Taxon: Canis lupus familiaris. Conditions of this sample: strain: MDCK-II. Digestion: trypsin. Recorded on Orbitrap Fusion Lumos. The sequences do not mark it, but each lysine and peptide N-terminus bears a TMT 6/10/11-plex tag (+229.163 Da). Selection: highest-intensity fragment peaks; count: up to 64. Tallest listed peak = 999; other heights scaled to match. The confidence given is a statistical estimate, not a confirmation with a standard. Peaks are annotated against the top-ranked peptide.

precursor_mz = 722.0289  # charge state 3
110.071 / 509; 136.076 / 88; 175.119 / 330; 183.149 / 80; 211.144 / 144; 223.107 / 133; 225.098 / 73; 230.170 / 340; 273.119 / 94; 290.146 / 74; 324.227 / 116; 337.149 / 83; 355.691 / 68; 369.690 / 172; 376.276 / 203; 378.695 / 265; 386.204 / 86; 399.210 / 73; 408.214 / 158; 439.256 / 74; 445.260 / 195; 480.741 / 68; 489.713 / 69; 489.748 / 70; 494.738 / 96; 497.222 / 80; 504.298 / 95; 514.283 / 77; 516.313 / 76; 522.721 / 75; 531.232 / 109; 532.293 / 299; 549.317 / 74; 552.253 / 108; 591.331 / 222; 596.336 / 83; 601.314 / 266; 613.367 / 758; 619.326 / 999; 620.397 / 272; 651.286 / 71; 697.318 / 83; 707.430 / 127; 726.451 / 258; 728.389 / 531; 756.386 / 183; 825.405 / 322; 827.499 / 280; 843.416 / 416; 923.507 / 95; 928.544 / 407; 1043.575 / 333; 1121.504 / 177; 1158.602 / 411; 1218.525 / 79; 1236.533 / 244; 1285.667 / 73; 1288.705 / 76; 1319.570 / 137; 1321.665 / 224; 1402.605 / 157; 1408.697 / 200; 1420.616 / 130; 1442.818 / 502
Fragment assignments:
110.07: immonium H
136.08: immonium Y
175.12: y(1)
183.15: int. LP-CO
211.14: int. LP
225.10: int. SH
230.17: intact tag
273.12: y(2)-NH3
290.15: y(2)
324.23: int. LPL
369.69: b(5)-H2O²⁺
378.70: b(5)²⁺
386.20: y(3)-NH3
439.26: int. PLID
445.26: b(2)
494.74: b(7)-H2O²⁺
504.30: a(3)
514.28: b(3)-H2O
516.31: y(4)
532.29: b(3)
552.25: b(8)-H2O²⁺
591.33: a(4)
596.34: y(5)-NH3
601.31: b(4)-H2O
613.37: y(5)
619.33: b(4)
726.45: y(6)
728.39: a(5)
756.39: b(5)
825.41: b(6)-H2O
827.50: y(7)
843.42: b(6)
928.54: y(8)
1043.58: y(9)
1121.50: b(8)
1158.60: y(10)
1218.53: b(9)-H2O
1236.53: b(9)
1319.57: b(10)-H2O
1321.67: y(11)
1408.70: y(12)
1420.62: b(11)-H2O
Peptide matches:
1) SQSSHSYDDTTLPLIDR: very strong
Molecular formula: C89[13C]4H147N24[15N]O34 | Theoretical neutral mass: 2163.0647 Da | Precursor mass error: +0.1 ppm | Explained intensity: 79% | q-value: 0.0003 | Source protein: Catenin delta 1 (CTNND1, A0A8C0MG83) | Protein positions: 859-875 | Measured neutral mass: 2163.065 Da